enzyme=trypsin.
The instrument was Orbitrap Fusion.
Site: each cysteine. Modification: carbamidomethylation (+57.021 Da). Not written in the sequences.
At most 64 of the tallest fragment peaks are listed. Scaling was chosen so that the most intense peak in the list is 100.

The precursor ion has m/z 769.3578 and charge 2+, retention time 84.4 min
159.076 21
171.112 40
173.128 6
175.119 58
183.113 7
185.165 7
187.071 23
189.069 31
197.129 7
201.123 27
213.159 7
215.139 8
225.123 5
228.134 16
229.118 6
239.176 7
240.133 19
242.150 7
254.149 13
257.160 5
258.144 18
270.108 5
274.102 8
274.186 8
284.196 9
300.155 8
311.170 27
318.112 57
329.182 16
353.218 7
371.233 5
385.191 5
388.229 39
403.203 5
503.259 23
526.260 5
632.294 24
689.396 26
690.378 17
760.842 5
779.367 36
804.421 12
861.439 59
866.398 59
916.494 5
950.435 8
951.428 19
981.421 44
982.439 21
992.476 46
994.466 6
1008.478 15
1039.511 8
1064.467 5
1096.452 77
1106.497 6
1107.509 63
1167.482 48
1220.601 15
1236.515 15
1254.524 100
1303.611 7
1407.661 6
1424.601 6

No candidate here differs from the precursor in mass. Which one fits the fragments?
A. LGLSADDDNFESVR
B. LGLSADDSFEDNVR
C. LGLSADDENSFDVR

Option B. Compare the matched b and y ions: 11 for A, 15 for B and 11 for C.

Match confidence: 99%
Fragment assignments: [(175.12, "y1"), (274.19, "y2"), (388.23, "y3"), (503.26, "y4"), (632.29, "y5"), (779.37, "y6"), (866.40, "y7"), (981.42, "y8"), (1096.45, "y9"), (1167.48, "y10"), (1254.52, "y11"), (1424.60, "y13"), (171.11, "b2"), (284.20, "b3"), (371.23, "b4"), (257.16, "y2-NH3"), (1236.52, "y11-H2O"), (353.22, "b4-H2O"), (760.84, "precursor-NH3++"), (159.08, "internal SA"), (173.13, "internal LS-CO"), (183.11, "internal LS-H2O"), (187.07, "internal AD"), (201.12, "internal LS"), (240.13, "internal GLS-H2O"), (258.14, "internal GLS"), (274.10, "internal SAD"), (329.18, "internal GLSA")]
Probable second peptide in the scan: MGEIDMGDTNSIVR, 2+, precursor 769.35. Ions: b2 189.07, b3 318.11, y6 689.40, y7 804.42, y8 861.44, y9 992.48, y10 1107.51